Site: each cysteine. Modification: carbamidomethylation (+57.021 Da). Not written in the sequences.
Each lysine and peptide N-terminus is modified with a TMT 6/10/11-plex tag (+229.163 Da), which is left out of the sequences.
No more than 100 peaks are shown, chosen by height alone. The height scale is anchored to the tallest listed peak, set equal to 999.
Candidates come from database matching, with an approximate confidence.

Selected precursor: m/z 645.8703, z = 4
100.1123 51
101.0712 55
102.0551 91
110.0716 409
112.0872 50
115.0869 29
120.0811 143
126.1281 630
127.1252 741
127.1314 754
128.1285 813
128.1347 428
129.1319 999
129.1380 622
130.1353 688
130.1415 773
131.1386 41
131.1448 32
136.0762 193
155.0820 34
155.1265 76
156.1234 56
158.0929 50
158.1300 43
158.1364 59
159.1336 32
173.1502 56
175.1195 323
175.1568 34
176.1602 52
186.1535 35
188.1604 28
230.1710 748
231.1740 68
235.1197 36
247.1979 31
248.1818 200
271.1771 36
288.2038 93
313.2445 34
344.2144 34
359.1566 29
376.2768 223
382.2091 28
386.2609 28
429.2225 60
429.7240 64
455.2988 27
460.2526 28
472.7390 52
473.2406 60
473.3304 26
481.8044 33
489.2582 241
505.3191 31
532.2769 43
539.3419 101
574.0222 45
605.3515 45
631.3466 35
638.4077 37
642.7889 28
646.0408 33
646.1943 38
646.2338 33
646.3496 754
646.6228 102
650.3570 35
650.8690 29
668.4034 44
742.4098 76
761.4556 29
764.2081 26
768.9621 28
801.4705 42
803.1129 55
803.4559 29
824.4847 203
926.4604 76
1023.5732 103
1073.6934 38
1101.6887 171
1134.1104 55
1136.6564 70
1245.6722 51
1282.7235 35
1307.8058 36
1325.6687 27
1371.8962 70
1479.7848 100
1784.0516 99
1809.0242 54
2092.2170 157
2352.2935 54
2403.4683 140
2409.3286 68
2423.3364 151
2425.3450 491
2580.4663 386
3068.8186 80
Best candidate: NGMVLKPHFHKDWQR
Estimated probability: 99%
Runners-up: -
Molecular formula: C110[13C]12H189N30[15N]3O26S
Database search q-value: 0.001
Protein: Large ribosomal subunit protein eL13 (RPL13, P26373)
Position in protein: 6-20
Protein's organism: Homo sapiens
Measured neutral mass: 2579.452 Da
Peak identities: 101.0712 = imm. Q, 110.0716 = imm. H, 112.0872 = imm. R-NH3, 120.0811 = imm. F, 126.1281 = tag reporter, 127.1252 = tag reporter, 127.1314 = tag reporter, 128.1285 = tag reporter, 128.1347 = tag reporter, 129.1319 = tag reporter, 129.1380 = tag reporter, 130.1353 = tag reporter, 130.1415 = tag reporter, 131.1386 = tag reporter, 131.1448 = tag reporter, 158.0929 = y1-NH3, 175.1195 = y1, 230.1710 = intact tag, 231.1740 = intact tag isotope, 344.2144 = b1, 489.2582 = y3, 532.2769 = b3, 631.3466 = b4, 668.4034 = b8^2+, 801.4705 = b10-H2O^2+, 1073.6934 = a6, 1101.6887 = b6, 1245.6722 = y7, 1479.7848 = y9, 2092.2170 = b12, 2580.4663 = precursor

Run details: Organism: Homo sapiens. For digestion, trypsin was used. The instrument in this experiment was Q Exactive HF-X. Fragment peaks have been charge-reduced to 1+ wherever their charge could be determined.